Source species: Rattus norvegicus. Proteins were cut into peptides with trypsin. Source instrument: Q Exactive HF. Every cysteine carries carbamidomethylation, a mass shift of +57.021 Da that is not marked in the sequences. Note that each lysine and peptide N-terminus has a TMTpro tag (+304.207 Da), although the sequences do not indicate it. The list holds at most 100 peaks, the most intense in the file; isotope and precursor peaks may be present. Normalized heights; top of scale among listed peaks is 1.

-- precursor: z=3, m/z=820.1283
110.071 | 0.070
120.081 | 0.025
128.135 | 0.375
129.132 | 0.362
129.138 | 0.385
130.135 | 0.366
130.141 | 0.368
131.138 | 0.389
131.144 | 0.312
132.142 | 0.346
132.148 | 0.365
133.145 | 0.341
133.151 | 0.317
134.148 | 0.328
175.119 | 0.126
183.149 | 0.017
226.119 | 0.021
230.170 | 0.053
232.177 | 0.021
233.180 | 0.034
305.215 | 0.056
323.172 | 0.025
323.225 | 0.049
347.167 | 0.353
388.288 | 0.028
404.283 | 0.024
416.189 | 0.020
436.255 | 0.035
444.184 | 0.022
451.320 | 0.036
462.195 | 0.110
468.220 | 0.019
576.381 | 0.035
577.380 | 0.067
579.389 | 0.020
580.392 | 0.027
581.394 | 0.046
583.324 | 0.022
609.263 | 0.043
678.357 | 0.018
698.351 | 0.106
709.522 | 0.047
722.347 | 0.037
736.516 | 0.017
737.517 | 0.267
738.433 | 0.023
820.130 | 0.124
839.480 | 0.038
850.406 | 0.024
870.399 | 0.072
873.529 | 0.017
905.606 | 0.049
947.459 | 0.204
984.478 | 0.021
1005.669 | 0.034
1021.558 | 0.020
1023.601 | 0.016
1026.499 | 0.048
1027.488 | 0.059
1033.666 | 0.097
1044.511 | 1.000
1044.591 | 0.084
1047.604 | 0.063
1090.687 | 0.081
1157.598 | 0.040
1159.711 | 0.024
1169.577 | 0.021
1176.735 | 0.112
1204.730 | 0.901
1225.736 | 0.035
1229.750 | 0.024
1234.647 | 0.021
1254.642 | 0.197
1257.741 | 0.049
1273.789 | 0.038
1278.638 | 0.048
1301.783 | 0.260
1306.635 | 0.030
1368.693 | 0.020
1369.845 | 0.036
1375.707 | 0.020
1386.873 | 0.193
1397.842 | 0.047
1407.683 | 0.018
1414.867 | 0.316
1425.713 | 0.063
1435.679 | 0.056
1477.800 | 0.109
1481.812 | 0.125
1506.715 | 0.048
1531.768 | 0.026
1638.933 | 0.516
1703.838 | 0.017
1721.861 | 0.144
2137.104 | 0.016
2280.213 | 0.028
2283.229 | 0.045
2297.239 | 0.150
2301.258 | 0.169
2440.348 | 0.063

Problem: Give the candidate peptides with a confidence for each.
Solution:
1. KPAQGNPLPPQIFN[Deamidated]GDR, 99%

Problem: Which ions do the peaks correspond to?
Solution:
120.081	imm. F
128.135	reporter
129.132	reporter
129.138	reporter
130.135	reporter
130.141	reporter
131.138	reporter
131.144	reporter
132.142	reporter
132.148	reporter
133.145	reporter
133.151	reporter
134.148	reporter
175.119	y1
226.119	int PQ
305.215	cleaved tag
323.172	int PPQ
347.167	y3
436.255	int LPPQ
444.184	y4-H2O
462.195	y4
468.220	int PAQGN
583.324	int PPQIF
609.263	y5
698.351	int PPQIFN[Deamidated]
709.522	a1
722.347	y6
737.517	b1
820.130	parent+++
850.406	y7
905.606	b3
947.459	y8
1005.669	a4
1026.499	y9-H2O
1027.488	y9-NH3
1033.666	b4
1044.511	y9
1047.604	b14-H2O++
1090.687	b5
1157.598	y10
1176.735	a6
1204.730	b6
1254.642	y11
1273.789	a7
1301.783	b7
1368.693	y12
1386.873	a8
1397.842	b8-NH3
1414.867	b8
1425.713	y13
1703.838	y16-H2O
1721.861	y16